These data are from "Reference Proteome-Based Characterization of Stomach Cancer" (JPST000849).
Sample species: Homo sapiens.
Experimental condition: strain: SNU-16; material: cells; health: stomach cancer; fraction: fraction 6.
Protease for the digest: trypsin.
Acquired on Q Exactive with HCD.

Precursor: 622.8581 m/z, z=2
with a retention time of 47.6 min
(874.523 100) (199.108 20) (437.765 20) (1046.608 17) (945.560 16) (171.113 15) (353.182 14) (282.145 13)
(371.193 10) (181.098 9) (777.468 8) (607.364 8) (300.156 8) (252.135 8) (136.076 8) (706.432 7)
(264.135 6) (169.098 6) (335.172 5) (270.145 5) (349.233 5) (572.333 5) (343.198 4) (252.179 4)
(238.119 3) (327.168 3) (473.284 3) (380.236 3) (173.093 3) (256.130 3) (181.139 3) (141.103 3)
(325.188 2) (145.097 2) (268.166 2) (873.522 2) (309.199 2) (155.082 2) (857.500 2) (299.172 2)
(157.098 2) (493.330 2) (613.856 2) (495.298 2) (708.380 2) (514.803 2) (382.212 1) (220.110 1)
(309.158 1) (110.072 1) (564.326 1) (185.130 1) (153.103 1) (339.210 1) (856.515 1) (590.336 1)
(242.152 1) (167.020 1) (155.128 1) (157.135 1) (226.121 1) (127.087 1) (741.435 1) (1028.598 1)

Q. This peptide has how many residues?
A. Residues: 13.

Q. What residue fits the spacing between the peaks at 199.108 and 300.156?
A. The step is 101.048; threonine (T) has residue mass 101.048 and matches it.

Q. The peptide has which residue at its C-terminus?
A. Arginine, written R.

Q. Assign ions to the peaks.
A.
181.139,y1
252.179,y2
309.199,y3
380.236,y4
607.364,y6
706.432,y7
777.468,y8
874.523,y9
437.765,y9^2+
945.560,y10
473.284,y10^2+
1046.608,y11
572.333,y12^2+
199.108,b2
300.156,b3
371.193,b4
590.336,y6-NH3
857.500,y9-NH3
1028.598,y11-H2O
514.803,y11-H2O^2+
181.098,b2-H2O
282.145,b3-H2O
353.182,b4-H2O
171.113,a2
343.198,a4
613.856,prec-H2O^2+
141.103,int. AP-CO
145.097,int. TA-CO
155.082,int. TA-H2O
157.135,int. LA-CO
169.098,int. AP
173.093,int. TA
185.130,int. LA
242.152,int. LAG
252.135,int. PTA-H2O
268.166,int. PAV
270.145,int. PTA
299.172,int. NLA
382.212,int. PAVN
495.298,int. PAVNL

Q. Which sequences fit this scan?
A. TPTAPAVNLAGAR(+6.02)
Est. probability: 0.99
Competing matches: none close

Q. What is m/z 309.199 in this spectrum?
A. m/z: 309.199 | Ion: y3 | Description: the last 3 residues (GAR), charge 1+

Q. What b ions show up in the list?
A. b2, b3 and b4.